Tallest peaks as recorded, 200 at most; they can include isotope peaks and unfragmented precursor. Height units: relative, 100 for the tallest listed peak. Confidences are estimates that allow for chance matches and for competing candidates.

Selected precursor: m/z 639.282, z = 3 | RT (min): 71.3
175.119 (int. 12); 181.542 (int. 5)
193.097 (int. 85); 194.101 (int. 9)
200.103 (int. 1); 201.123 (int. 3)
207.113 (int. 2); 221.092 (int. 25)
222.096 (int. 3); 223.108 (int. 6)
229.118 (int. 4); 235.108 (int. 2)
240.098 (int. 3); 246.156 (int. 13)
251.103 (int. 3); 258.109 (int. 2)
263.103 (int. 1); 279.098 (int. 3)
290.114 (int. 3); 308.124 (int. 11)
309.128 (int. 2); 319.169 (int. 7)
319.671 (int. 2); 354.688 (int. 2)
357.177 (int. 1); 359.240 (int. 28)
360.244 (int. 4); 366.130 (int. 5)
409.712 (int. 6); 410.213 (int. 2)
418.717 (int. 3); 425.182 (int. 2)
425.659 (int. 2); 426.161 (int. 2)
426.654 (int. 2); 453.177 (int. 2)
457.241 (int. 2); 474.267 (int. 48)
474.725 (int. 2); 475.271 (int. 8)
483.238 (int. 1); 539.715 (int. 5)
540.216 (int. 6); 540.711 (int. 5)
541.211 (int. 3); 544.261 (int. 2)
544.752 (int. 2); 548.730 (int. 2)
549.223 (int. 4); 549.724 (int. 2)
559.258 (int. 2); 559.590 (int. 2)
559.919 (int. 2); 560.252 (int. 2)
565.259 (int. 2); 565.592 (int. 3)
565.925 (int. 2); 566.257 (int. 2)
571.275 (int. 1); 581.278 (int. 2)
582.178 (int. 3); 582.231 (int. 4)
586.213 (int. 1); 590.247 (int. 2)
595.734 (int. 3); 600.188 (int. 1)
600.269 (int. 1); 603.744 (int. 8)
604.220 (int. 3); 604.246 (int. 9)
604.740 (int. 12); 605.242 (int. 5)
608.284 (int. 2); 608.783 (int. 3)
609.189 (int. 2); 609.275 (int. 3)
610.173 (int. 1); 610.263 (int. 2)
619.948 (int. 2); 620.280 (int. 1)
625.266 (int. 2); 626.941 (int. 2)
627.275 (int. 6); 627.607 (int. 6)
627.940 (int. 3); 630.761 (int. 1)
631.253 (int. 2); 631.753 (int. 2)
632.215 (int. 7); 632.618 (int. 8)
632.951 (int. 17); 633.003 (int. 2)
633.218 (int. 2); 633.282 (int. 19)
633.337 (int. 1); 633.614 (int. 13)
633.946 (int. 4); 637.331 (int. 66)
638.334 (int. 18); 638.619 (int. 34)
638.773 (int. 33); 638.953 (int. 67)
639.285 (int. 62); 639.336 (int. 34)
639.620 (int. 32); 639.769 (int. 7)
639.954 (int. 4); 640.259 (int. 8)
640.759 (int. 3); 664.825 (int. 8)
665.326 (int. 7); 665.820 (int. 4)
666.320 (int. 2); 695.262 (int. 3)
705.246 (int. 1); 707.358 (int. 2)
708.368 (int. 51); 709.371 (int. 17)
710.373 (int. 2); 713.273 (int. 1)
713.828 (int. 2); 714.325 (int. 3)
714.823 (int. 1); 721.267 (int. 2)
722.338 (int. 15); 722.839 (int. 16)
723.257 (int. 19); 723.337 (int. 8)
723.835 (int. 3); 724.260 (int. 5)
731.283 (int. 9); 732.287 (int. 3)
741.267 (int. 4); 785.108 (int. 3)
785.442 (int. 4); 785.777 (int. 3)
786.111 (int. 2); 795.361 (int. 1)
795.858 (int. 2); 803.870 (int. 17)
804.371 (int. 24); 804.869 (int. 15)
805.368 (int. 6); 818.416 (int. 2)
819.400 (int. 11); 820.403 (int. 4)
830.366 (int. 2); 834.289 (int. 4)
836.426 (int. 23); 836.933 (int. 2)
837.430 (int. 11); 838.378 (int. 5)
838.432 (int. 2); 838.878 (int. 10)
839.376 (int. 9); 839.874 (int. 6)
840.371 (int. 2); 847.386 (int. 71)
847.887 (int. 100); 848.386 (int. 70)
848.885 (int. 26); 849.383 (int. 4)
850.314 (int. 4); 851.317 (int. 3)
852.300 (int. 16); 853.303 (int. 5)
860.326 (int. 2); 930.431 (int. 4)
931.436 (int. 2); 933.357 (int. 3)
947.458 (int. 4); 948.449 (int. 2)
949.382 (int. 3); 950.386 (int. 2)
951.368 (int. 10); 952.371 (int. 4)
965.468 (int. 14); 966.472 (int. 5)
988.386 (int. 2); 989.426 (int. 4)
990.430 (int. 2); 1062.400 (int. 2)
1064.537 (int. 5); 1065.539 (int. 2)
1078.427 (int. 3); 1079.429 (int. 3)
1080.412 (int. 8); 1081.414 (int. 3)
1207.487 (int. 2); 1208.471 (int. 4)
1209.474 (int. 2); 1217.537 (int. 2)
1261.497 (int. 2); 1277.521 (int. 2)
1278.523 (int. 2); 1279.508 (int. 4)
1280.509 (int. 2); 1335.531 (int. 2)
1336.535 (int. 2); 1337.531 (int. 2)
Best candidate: GYSYDLEVEQAYDLAR plus an aluminium ion in place of three protons (+23.958 Da), site not determined [90%]
Taxon: Homo sapiens
Measured neutral mass: 1914.824 Da
Annotated peaks: 175.119 y1; 246.156 y2; 359.240 y3; 474.267 y4; 637.331 y5; 319.169 y5^2; 708.368 y6; 354.688 y6^2; 836.426 y7; 418.717 y7^2; 965.468 y8; 483.238 y8^2; 1064.537 y9; 1217.537 y10; 609.275 y10^2; 221.092 b2; 308.124 b3; 586.213 b5; 852.300 b7; 951.368 b8; 1080.412 b9; 1208.471 b10; 1279.508 b11; 457.241 y4-NH3; 818.416 y7-H2O; 819.400 y7-NH3; 409.712 y7-H2O^2; 947.458 y8-H2O; 948.449 y8-NH3; 474.725 y8-NH3^2; 600.269 y10-H2O^2; 714.325 y12-H2O^2; 795.858 y13-H2O^2; 290.114 b3-H2O; 453.177 b4-H2O; 834.289 b7-H2O; 933.357 b8-H2O; 1062.400 b9-H2O; 1261.497 b11-H2O; 193.097 a2; 639.285 prec^3; 200.103 internal QA; 201.123 internal DL-CO; 207.113 internal AY-CO; 223.108 internal YS-CO; 229.118 internal DL; 235.108 internal AY; 240.098 internal EQ-H2O; 251.103 internal YS; 258.109 internal EQ; 279.098 internal YD; 357.177 internal VEQ; 366.130 internal SYD; 194.101 a2 iso1; 222.096 b2 iso1; 309.128 b3 iso1; 319.671 y5^2 iso1; 360.244 y3 iso1; 410.213 y7-H2O^2 iso1; 475.271 y4 iso1; 638.334 y5 iso1; 639.620 prec^3 iso1; 639.954 prec^3 iso2; 709.371 y6 iso1; 710.373 y6 iso2; 714.823 y12-H2O^2 iso1; 820.403 y7-NH3 iso1; 837.430 y7 iso1; 838.432 y7 iso2; 853.303 b7 iso1; 952.371 b8 iso1; 966.472 y8 iso1; 1065.539 y9 iso1; 1081.414 b9 iso1; 1209.474 b10 iso1; 1280.509 b11 iso1

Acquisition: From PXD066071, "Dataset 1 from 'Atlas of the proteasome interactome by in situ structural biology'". The origin of the sample is Homo sapiens. The sample: treatment: in situ SDA crosslinking with UV; fraction: SEC fraction 10. The digest was prepared with trypsin. Spectra from Orbitrap Eclipse.